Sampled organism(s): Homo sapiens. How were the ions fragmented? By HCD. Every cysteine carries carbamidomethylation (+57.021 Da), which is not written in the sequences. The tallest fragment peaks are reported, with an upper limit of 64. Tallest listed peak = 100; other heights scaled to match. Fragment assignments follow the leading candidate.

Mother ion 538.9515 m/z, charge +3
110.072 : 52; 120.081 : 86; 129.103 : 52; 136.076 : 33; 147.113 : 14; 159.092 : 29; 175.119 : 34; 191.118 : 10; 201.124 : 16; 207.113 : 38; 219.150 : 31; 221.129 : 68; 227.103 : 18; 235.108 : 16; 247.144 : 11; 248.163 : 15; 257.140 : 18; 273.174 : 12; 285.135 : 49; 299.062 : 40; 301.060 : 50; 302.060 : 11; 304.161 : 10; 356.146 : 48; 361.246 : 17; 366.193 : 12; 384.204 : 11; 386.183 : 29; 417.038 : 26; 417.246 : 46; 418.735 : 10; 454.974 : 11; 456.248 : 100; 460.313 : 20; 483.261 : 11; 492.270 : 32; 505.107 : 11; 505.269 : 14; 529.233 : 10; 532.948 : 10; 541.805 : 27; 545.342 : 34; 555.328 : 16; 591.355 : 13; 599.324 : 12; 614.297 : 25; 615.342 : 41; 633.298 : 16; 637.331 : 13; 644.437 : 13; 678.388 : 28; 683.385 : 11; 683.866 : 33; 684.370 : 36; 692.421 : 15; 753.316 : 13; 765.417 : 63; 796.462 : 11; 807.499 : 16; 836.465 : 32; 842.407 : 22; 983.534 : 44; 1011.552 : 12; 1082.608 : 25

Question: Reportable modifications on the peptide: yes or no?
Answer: No modification to report.

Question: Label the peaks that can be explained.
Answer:
- immonium H, 110.072
- immonium F, 120.081
- y1, 175.119
- a2, 221.129
- y4++, 273.174
- y2, 304.161
- int. HFV, 384.204
- b3, 386.183
- y3, 417.246
- y7++, 418.735
- y11+++, 456.248
- y8-H2O++, 483.261
- y8++, 492.270
- y12+++, 505.269
- precursor-H2O+++, 532.948
- y9++, 541.805
- y4, 545.342
- y10++, 615.342
- y11++, 683.866
- y11++ 13C, 684.370
- y7, 836.465
- y8, 983.534
- y9, 1082.608

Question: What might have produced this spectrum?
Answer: TFHFVFGSFKLER
ID confidence: very high
Competing matches: nothing close